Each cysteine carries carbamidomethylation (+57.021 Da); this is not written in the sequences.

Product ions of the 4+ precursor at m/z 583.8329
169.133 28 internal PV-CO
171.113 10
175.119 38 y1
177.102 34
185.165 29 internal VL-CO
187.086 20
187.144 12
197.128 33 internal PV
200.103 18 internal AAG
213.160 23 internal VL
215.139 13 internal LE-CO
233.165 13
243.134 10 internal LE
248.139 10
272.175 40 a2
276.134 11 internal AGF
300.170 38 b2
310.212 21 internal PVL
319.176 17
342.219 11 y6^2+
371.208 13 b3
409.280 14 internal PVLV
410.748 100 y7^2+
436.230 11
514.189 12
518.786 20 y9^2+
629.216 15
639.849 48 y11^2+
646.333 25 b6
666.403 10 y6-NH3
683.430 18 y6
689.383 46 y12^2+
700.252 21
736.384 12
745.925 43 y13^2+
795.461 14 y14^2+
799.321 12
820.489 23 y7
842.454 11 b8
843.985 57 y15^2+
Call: LWAAGFPVLVLETDHPAAIRR, 0.99
Matched intensity: 79%; Precursor neutral mass: 2331.302 Da; Order not shown by the fragments: L1-W2, A4-F6, L11-E12, T13-D14, P16-R20

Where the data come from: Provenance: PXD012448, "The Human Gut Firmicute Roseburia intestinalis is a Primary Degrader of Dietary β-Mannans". organism=Roseburia intestinalis L1-82. Recorded for this sample: strain: L1-82; genome: PRJNA30005; medium: YCFA with 0.5% glucose; time: mid-exponential phase. Proteins were cut into peptides with trypsin. Instrument and fragmentation method: Q Exactive, HCD.